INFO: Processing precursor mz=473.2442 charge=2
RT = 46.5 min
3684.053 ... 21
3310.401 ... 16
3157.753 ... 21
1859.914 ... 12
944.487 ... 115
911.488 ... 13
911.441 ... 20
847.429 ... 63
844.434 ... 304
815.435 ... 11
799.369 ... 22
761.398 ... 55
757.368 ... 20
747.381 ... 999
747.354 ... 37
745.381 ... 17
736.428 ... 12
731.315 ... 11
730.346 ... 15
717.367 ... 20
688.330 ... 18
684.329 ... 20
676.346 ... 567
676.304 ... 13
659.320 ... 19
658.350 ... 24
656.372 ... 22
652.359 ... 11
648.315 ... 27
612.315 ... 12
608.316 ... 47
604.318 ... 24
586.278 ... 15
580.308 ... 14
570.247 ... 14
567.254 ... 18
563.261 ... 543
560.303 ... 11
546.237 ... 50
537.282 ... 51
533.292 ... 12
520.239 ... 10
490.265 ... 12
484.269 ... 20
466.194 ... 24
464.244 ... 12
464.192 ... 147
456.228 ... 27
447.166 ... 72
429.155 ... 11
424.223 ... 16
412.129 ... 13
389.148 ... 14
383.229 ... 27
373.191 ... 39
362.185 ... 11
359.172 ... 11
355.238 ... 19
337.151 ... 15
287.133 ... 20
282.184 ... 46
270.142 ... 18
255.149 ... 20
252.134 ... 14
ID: TPAWISDR
Chance of being right: 98%
Chemical formula: C42H64N12O13
Measured neutral mass: 944.474 Da
Order not shown by the fragments: I5-R8
Peak assignments: b3-H2O 252.134, b3 270.142, y3-H2O 359.172, b4 456.228, p-H2O(2+) 464.244, y4 490.265, y5-NH3 659.320, y5 676.346, y6-NH3 730.346, y6 747.381, y7 844.434

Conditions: This sample is of Adineta vaga origin. Recorded for this sample: material: whole animal soluble protein extract. Digestion protease: trypsin. The measurements were made on timsTOF Pro.